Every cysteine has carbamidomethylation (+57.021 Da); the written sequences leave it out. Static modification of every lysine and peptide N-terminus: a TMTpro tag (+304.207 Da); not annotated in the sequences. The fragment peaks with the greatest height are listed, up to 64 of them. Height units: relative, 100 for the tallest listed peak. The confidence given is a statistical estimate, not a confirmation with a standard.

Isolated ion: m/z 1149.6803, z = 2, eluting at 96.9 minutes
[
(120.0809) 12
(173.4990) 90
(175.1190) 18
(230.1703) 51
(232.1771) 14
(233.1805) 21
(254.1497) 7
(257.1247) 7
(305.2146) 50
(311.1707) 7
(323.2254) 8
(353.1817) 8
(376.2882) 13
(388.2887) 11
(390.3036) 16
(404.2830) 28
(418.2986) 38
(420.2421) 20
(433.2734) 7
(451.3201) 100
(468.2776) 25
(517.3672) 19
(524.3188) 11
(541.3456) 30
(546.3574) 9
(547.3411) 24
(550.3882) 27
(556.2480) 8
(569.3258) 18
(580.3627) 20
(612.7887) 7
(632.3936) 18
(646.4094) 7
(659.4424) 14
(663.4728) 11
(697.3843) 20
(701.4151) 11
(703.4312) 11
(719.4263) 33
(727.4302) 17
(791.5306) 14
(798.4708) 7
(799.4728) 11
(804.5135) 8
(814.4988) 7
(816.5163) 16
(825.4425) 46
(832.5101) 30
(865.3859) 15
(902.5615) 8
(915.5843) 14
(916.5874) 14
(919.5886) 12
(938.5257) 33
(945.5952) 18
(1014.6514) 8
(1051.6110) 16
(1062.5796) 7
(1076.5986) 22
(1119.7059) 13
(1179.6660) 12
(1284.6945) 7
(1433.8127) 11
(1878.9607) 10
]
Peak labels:
451.3201	y1
550.3882	y2
663.4728	y3
791.5306	y4
919.5886	y5
1119.7059	y7
468.2776	b1
569.3258	b2
697.3843	b3
825.4425	b4
938.5257	b5
1051.6110	b6
1179.6660	b7
902.5615	y5-17
305.2146	whole tag
Interpretation: YTQQIIQSIQQLVK
Reliability: 0.90
Close rivals: none
Theoretical neutral mass: 2297.3604 Da | Explained intensity: 33% | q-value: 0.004 | Protein's organism: Rattus norvegicus

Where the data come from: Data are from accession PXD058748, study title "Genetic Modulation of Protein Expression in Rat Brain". Sample source (organism): Rattus norvegicus. Conditions of this sample: material: whole brain. Proteolysis was carried out with trypsin. The instrument in this experiment was Orbitrap Fusion; ions were fragmented by HCD.